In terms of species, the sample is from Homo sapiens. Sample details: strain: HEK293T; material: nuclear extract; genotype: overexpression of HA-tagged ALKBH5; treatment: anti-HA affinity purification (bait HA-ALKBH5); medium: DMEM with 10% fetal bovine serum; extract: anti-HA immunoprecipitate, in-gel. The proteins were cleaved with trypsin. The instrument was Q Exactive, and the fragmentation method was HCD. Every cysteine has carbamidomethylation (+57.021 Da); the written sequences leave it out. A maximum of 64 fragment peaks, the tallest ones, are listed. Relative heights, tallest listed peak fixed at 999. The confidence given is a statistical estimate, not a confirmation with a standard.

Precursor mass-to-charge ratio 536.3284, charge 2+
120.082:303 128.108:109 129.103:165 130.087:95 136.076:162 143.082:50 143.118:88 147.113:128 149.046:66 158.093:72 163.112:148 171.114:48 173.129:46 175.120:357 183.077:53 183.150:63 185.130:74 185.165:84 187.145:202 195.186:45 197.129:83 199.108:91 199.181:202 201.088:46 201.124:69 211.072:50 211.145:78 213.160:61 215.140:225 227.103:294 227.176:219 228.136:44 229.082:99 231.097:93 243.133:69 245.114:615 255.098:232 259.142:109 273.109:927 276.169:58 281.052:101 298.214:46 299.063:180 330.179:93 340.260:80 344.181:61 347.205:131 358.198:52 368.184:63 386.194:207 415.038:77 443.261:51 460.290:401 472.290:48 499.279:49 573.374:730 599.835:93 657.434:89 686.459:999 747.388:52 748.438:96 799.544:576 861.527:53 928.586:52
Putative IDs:
  [Acetyl]-TEIIILATR 85%
Bond coverage: 8 of 8 | From protein: Small ribosomal subunit protein uS3 (RPS3, P23396) | Position in protein: 46-54 | Observed mass: 1070.642 Da | Order taken from the database: none
Ions assigned: 175.12 y1 | 276.17 y2 | 347.21 y3 | 460.29 y4 | 573.37 y5 | 686.46 y6 | 799.54 y7 | 928.59 y8 | 273.11 b2 | 386.19 b3 | 499.28 b4 | 158.09 y1-NH3 | 259.14 y2-NH3 | 330.18 y3-NH3 | 443.26 y4-NH3 | 255.10 b2-H2O | 368.18 b3-H2O | 245.11 a2 | 358.20 a3 | 185.13 LA internal | 199.18 II-CO internal | 215.14 EI-CO internal | 227.18 II internal | 243.13 EI internal | 298.21 ILA internal | 340.26 III internal